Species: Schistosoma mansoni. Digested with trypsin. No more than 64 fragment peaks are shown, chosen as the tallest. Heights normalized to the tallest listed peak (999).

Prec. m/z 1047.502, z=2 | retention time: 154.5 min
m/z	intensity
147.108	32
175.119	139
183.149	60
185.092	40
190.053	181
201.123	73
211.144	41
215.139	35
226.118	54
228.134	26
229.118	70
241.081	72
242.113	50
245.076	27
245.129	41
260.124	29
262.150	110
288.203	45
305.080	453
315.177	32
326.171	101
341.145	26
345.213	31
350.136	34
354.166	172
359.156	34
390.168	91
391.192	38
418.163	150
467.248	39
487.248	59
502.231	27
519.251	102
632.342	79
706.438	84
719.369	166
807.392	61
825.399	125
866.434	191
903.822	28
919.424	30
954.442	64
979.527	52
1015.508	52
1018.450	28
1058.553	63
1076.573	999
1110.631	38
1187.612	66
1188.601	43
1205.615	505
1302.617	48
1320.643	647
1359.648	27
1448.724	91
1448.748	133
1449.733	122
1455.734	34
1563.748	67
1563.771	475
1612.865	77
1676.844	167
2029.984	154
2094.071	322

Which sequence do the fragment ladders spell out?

Converting the precursor at m/z 1047.502 (2+) to neutral mass gives 2092.989 Da.

y series, C-terminal end first, starting from the mass of water plus a proton (19.018):
y1 175.119: +156.101 = R
y2 262.150: +87.031 = S
y3 391.192: +129.042 = E
y4 519.251: +128.059 = Q
y5 632.342: +113.091 = L/I
y6 719.369: +87.027 = S
y7 866.434: +147.065 = F
y8 979.527: +113.093 = L/I
y9 1076.573: +97.046 = P
y10 1205.615: +129.042 = E
y11 1320.643: +115.028 = D
y12 1448.748: +128.105 = K
y13 1563.771: +115.023 = D
y14 1676.844: +113.073 = L/I
The whole peptide (MH+) lies 417.15 above the last y ion, matching an unread stretch

The b-ion series, read from the N-terminus, with a start of 1.007 (one proton):
b1 190.053: +189.046 = M(+15.99) with the terminal +42.01
b2 305.080: +115.027 = D
b3 418.163: +113.083 = L/I
b(n) 1018.450: +600.287 = an unread stretch

Peptide matched to the spectrum: (+42.01)-M(+15.99)DLLDKDEPIFSIQESR, computed mass 2092.999 Da. The ladders do not distinguish L from I.

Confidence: 99%
Peak assignments: 175.119 y1 | 262.150 y2 | 391.192 y3 | 519.251 y4 | 632.342 y5 | 719.369 y6 | 866.434 y7 | 979.527 y8 | 1076.573 y9 | 1205.615 y10 | 1320.643 y11 | 1448.748 y12 | 1563.771 y13 | 1676.844 y14 | 190.053 b1 | 305.080 b2 | 418.163 b3 | 1018.450 b8 | 245.129 y2-NH3 | 502.231 y4-NH3 | 1058.553 y9-H2O | 1187.612 y10-H2O | 1188.601 y10-NH3 | 1302.617 y11-H2O | 241.081 b2-CH4SO | 354.166 b3-CH4SO | 467.248 b4-CH4SO | 825.399 b7-CH4SO | 954.442 b8-CH4SO | 390.168 a3 | 1015.508 p-CH4SO^2+ | 183.149 int(PI-CO) | 201.123 int(SI) | 211.144 int(PI) | 229.118 int(DL) | 245.076 int(DE) | 359.156 int(DKD)